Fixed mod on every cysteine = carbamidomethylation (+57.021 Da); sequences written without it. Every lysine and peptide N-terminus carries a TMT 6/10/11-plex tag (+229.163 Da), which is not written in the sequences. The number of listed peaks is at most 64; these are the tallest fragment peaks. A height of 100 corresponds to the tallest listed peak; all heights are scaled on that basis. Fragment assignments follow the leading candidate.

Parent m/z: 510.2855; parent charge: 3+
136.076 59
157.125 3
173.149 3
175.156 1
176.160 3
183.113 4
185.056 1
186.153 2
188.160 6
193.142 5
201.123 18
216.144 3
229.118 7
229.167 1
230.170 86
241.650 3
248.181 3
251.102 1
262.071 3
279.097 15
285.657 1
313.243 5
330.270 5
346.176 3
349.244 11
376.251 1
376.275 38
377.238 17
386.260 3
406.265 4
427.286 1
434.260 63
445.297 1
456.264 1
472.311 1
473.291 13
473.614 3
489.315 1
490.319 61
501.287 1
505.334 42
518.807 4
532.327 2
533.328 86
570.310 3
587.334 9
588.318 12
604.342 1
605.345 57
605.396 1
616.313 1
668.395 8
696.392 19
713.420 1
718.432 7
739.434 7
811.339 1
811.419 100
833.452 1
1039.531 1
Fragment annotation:
| m/z | ion |
|---|---|
| 136.08 | immonium Y |
| 201.12 | internal DI-CO |
| 229.12 | internal DI |
| 230.17 | cleaved tag |
| 251.10 | internal YD-CO |
| 279.10 | internal YD |
| 349.24 | a1 |
| 376.28 | y1 |
| 377.24 | b1 |
| 406.27 | a2 |
| 434.26 | b2 |
| 472.31 | y2-H2O |
| 473.29 | y2-NH3 |
| 490.32 | y2 |
| 505.33 | a3 |
| 533.33 | b3 |
| 587.33 | y3-H2O |
| 588.32 | y3-NH3 |
| 605.35 | y3 |
| 668.40 | a4 |
| 696.39 | b4 |
| 718.43 | y4 |
| 811.42 | b5 |
| 833.45 | y5 |
| 1039.53 | b7 |
Candidates:
* FGVYDIDNK (very strong, 99%)
Modified residues: only the fixed ones; Chemical formula: C65[13C]8H111N13[15N]2O20; Calculated monoisotopic mass: 1527.8339 Da; Mass error: +0.5 ppm; Explained intensity: 89%; Backbone bonds with an ion: 8 of 8; Protein match: Copine-3 (CPNE3, O75131); Taxon: Homo sapiens; Stretches of unproven order: none

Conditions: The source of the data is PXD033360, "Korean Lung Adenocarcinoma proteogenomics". In terms of species, the sample is from Homo sapiens. Sample details: material: lung tissue; clinical group: never-smoker lung adenocarcinoma without EGFR or ALK alteration; extract: tryptic peptides, high-pH reversed-phase fraction, global proteome; fraction: 5. The peptides come from proteins digested with trypsin. Fragmentation by HCD; spectra measured on Q Exactive.